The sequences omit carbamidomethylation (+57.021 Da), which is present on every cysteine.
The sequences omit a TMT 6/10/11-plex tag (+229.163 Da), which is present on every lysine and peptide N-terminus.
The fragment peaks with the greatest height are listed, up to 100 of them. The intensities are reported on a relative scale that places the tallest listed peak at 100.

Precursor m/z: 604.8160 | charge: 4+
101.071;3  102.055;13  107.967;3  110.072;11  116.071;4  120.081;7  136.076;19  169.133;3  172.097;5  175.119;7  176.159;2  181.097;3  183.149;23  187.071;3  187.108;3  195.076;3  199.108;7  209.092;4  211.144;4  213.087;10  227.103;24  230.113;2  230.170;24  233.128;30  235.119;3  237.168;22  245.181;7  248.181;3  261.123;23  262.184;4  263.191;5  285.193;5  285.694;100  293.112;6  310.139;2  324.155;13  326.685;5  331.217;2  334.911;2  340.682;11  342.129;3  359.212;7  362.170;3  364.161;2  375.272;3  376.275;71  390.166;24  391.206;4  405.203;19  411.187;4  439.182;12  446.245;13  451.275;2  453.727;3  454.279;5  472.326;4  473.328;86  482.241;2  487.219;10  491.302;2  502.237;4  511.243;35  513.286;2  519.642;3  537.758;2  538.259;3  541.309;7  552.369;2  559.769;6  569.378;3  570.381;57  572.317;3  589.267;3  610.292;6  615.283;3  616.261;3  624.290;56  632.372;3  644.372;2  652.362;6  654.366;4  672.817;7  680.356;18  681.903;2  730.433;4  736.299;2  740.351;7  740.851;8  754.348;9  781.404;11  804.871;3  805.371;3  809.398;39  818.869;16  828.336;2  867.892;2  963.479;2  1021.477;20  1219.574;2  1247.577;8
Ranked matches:
1. ESPHEPDPEPYEPIPPK [near certain, 99%]
Modified residues: only the fixed ones; Molecular formula: C105[13C]8H168N22[15N]2O34; Error: -0.6 ppm; Share of listed intensity explained: 83%; Bond coverage: 14 of 16; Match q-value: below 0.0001
Peak annotations: 102.055 (imm(E)); 110.072 (imm(H)); 136.076 (imm(Y)); 183.149 (PI-CO internal); 199.108 (EP-CO internal); 209.092 (EP-H2O internal); 211.144 (PI internal); 213.087 (PD internal); 227.103 (EP internal); 230.170 (cleaved tag); 233.128 (PY-CO internal); 235.119 (PH internal); 237.168 (y2(2+)); 261.123 (PY internal); 285.694 (y3(2+)); 293.112 (YE internal); 310.139 (PDP internal); 324.155 (PEP internal); 331.217 (a1); 340.682 (b4(2+)); 342.129 (EPD internal); 359.212 (b1); 364.161 (PHE internal); 376.275 (y1); 390.166 (EPY internal); 405.203 (b5(2+)); 439.182 (EPDP internal); 446.245 (b2); 453.727 (b6(2+)); 473.328 (y2); 487.219 (PEPY internal); 502.237 (b7-H2O(2+)); 511.243 (b7(2+)); 552.369 (y3-H2O); 559.769 (b8(2+)); 570.381 (y3); 615.283 (b9-H2O(2+)); 616.261 (PEPYE internal); 624.290 (b9(2+)); 652.362 (a4); 672.817 (b10(2+)); 680.356 (b4); 754.348 (b11(2+)); 781.404 (a5); 809.398 (b5); 818.869 (b12(2+)); 1021.477 (b7); 1219.574 (a9); 1247.577 (b9)

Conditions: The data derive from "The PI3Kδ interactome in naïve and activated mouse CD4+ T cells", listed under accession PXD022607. The sample derives from Mus musculus. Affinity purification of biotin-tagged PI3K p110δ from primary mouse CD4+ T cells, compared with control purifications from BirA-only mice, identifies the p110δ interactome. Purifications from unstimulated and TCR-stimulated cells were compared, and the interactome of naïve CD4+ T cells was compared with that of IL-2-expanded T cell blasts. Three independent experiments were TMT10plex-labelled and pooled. Experimental condition: material: CD4+ T cell blasts; extract: streptavidin affinity purification; mixed: p110δ-AviTag vs control pull-down, unstimulated vs TCR-stimulated. The proteins underwent trypsin digestion. These are HCD spectra acquired on Q Exactive Plus.